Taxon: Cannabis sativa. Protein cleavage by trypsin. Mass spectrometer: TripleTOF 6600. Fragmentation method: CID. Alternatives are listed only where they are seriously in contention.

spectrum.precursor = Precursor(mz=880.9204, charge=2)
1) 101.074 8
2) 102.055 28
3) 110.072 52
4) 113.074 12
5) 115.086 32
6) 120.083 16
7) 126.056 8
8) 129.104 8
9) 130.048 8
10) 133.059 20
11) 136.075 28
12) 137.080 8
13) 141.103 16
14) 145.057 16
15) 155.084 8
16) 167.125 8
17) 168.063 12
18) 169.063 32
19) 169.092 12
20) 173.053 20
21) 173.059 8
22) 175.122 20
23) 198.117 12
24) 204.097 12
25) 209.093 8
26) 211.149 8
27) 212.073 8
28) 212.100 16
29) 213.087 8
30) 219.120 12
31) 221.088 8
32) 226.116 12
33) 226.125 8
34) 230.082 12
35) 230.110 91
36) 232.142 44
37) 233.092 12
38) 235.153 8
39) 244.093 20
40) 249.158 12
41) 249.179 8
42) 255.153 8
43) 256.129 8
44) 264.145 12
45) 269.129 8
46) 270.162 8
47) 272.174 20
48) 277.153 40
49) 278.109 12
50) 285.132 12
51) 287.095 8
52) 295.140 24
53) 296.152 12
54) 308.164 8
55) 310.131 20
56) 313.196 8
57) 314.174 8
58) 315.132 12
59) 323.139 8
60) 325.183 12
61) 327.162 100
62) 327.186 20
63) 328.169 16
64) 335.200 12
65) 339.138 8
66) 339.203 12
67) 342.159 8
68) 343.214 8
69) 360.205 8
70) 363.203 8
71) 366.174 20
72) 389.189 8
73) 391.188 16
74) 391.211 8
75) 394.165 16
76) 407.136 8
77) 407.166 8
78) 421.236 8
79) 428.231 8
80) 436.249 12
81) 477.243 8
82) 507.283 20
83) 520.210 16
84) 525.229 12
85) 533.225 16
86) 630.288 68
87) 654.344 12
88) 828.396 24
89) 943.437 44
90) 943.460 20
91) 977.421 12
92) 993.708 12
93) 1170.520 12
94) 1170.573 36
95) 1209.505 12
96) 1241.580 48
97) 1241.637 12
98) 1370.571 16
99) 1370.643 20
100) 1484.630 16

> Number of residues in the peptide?
Length: 16 residues.

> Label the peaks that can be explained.
436.25 y4+
507.28 y5+ +A
654.34 y6+ +F
828.40 y8+ +SS
943.44 y9+ +D
1170.57 y11+ +NI
1241.58 y12+ +A
1370.64 y13+ +E
277.15 b2+ +LY
249.16 a2+
363.20 a3+
102.06 imm(E)
120.08 imm(F)
136.08 imm(Y)
137.08 imm(Y) isotope

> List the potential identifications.
LYNEANIDSSFATSTK [99%]

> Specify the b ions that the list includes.
b2.

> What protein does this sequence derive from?
peroxidase (F8388_022066, A0A7J6GA57), residues 89 to 104 (shared; other genes: 1).